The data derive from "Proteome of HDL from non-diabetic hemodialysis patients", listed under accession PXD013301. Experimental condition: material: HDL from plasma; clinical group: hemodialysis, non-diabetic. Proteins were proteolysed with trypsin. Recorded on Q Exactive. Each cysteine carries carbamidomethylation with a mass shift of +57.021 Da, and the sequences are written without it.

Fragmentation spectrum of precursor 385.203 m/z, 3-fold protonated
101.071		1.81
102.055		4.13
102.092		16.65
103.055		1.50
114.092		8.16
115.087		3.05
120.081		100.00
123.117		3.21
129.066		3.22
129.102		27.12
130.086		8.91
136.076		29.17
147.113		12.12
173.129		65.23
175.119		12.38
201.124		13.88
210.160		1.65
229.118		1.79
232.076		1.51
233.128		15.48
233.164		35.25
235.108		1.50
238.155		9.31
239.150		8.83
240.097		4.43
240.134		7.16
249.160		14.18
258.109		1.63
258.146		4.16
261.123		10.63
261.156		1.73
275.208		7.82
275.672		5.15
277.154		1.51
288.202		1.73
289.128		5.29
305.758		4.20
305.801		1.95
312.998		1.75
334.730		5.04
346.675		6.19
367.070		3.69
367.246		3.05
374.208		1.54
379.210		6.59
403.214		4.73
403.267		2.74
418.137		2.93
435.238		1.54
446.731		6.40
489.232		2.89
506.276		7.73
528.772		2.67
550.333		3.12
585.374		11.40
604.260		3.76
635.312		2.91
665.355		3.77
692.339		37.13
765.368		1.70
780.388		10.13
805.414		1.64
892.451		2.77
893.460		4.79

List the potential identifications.
PYLDDFQKK (high, 99%)

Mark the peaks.
immonium Q (101.071), immonium F (120.081), y1-H2O (129.102), y1-NH3 (130.086), immonium Y (136.076), y1 (147.113), a2 (233.128), b2 (261.123), y2 (275.208), y4²⁺ (275.672), b3 (374.208), y3 (403.267), b4 (489.232), y8²⁺ (528.772), y4 (550.333), b5 (604.260), y5 (665.355), y6 (780.388)

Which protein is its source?
Apolipoprotein A-I (APOA1, P02647), residues 123 to 131.